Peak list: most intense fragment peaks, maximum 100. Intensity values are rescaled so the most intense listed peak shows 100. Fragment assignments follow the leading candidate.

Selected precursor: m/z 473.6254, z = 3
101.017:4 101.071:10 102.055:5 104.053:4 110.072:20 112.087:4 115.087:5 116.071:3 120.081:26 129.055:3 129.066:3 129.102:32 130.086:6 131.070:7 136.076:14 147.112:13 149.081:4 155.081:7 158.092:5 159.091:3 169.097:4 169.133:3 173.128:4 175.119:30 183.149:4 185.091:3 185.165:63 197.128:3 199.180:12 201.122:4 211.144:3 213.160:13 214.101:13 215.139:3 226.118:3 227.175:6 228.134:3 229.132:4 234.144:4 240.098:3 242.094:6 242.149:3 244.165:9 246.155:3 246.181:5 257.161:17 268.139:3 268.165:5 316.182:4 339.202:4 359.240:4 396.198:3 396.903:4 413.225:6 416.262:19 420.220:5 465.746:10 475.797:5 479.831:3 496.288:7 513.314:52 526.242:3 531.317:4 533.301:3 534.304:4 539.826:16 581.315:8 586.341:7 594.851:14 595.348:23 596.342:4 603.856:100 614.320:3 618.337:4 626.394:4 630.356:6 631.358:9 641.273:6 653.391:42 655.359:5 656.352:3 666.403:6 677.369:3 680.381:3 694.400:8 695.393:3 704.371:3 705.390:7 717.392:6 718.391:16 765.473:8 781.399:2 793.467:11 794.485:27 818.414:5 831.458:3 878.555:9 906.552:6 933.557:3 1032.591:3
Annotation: 101.071: Q immonium; 112.087: R-NH3 immonium; 155.081: int. PG; 158.092: y1-NH3+; 169.097: int. PA; 175.119: y1+; 183.149: int. LP-CO; 185.165: a2+; 211.144: int. LP; 213.160: b2+; 228.134: int. VQ; 229.132: y2-NH3+; 242.149: int. GLA; 246.155: y2+; 257.161: y5++; 268.165: int. LPG; 339.202: int. ALPG; 359.240: y3+; 413.225: int. QQR; 416.262: y4+; 475.797: y9++; 496.288: y5-NH3+; 513.314: y5+; 531.317: y10-NH3++; 539.826: y10++; 595.348: y11-NH3++; 603.856: y11++; 626.394: y6+; 653.391: y12++; 765.473: a7+; 793.467: b7+; 794.485: y8+; 878.555: a8+; 906.552: b8+; 933.557: y9-NH3+
Putative IDs:
- LVQQRPALPGLAR - 99%
Modified residues: none | Elemental formula: C63H111N21O16 | Monoisotopic mass: 1417.8518 Da | Mass error: +1.8 ppm | Matched intensity: 56% | Cleavages seen: 11 of 12 | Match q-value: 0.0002

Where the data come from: The material is from Homo sapiens. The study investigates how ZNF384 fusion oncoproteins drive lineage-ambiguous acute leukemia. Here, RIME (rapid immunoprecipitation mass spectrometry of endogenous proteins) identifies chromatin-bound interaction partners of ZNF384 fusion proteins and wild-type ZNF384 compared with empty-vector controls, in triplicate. Sample details: extract: RIME chromatin immunoprecipitation. The digestion used trypsin. Fragmentation: HCD; instrument: Q Exactive.